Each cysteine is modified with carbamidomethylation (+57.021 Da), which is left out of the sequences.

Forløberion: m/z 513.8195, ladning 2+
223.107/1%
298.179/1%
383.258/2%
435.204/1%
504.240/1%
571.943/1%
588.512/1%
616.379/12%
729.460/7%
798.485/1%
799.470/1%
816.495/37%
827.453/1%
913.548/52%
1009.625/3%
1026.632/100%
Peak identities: 616.379 y4, 729.460 y5, 816.495 y6, 913.548 y7, 298.179 b3, 798.485 y6-H2O, 799.470 y6-NH3, 1026.632 p
Best hit: LPSLNK[hydroxyisobutyryl]LR
Est. probability: 0.90
Modified residues: hydroxyisobutyrylation on K6 | Mass error: +1.1 ppm | Explained intensity: 95% | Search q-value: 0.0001 | Source protein: Acidic leucine-rich nuclear phosphoprotein 32 family member E (Anp32e, P97822) | Stretches of unproven order: N5-R8

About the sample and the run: In terms of species, the sample is from Mus musculus. Sample details: material: kidney. Proteolysis was carried out with trypsin. MS instrument: timsTOF Pro. Fragments with a clear isotope pattern were recalculated as singly charged ions.